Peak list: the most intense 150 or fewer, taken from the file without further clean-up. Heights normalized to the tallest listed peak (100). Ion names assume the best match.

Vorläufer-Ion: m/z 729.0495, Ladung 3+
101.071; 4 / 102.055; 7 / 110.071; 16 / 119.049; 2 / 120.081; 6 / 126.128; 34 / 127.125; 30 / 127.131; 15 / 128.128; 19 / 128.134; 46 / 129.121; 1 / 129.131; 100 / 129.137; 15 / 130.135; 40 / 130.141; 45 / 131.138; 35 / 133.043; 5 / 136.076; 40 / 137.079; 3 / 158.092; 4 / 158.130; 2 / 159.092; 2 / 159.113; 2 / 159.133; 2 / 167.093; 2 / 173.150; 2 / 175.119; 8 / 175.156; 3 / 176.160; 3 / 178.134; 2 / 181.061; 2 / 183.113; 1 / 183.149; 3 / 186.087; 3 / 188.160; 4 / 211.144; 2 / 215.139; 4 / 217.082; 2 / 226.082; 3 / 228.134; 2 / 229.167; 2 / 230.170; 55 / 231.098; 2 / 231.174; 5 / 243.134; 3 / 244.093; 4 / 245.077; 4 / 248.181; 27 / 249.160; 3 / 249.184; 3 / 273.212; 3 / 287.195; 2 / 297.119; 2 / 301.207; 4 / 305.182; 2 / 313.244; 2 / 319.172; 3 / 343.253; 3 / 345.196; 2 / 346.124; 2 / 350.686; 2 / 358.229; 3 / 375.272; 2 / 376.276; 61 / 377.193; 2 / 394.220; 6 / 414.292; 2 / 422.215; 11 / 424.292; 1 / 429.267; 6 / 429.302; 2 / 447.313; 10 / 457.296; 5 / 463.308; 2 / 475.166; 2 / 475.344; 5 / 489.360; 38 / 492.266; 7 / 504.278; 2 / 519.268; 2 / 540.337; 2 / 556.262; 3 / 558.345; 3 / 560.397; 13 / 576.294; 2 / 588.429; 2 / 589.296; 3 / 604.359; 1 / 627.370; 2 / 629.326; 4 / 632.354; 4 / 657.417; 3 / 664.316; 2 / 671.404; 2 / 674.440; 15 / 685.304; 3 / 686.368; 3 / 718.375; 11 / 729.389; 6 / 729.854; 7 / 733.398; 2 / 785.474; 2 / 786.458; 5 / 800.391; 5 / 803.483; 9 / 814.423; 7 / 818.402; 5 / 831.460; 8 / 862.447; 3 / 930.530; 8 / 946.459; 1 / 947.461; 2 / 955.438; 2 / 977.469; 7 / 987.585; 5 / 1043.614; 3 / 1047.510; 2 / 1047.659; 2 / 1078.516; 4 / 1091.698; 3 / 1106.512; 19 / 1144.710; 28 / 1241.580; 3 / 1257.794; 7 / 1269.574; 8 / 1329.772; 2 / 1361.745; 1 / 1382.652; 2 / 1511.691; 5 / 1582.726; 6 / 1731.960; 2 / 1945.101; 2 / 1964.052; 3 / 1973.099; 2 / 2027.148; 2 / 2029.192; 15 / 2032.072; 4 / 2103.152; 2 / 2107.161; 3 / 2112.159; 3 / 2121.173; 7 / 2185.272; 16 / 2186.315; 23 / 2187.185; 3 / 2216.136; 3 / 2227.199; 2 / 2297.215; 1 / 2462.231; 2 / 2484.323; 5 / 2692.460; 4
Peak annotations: 102.055 immonium E | 110.071 immonium H | 126.128 reporter ion | 127.125 reporter ion | 127.131 reporter ion | 128.128 reporter ion | 128.134 reporter ion | 129.131 reporter ion | 129.137 reporter ion | 130.135 reporter ion | 130.141 reporter ion | 131.138 reporter ion | 136.076 immonium Y | 137.079 immonium Y isotope | 228.134 b2 | 230.170 intact tag | 231.174 intact tag isotope | 346.124 int. TED | 376.276 y1 | 394.220 a4 | 422.215 b4 | 475.166 int. TEDE | 489.360 y2 | 519.268 b5 | 556.262 int. PITED | 560.397 y3 | 604.359 a6 | 632.354 b6 | 657.417 y4-NH3 | 674.440 y4 | 685.304 int. PITEDE | 733.398 b7 | 785.474 y5-H2O | 786.458 y5-NH3 | 803.483 y5 | 862.447 b8 | 977.469 b9 | 1078.516 a10 | 1106.512 b10 | 1241.580 a11 | 1269.574 b11 | 1382.652 b12 | 1511.691 b13
Best hit: LNGHPITEDEYLENALK[+229.1629]
Reliability: confident
Modifications: a TMT 6/10/11-plex tag on K17
Formula: C94[13C]4H154N23[15N]O32
Monoisotopic mass: 2184.1266 Da
Mass error: +0.1 ppm
Intensity explained: 62%
Bond coverage: 14 of 16
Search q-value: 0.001
Precursor neutral mass: 2184.127 Da
Order not shown by the fragments: L1-N2, G3-H4

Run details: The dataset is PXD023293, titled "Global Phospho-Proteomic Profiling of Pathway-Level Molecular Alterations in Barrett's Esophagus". The origin of the sample is Homo sapiens. Conditions of this sample: material: esophageal biopsy; multiplexed: Barrett's esophagus, paired adjacent normal and non-Barrett's control biopsies. Digestion of the proteins employed trypsin. The data come from Q Exactive HF-X. The software merged each recognised isotope cluster into one peak at charge 1.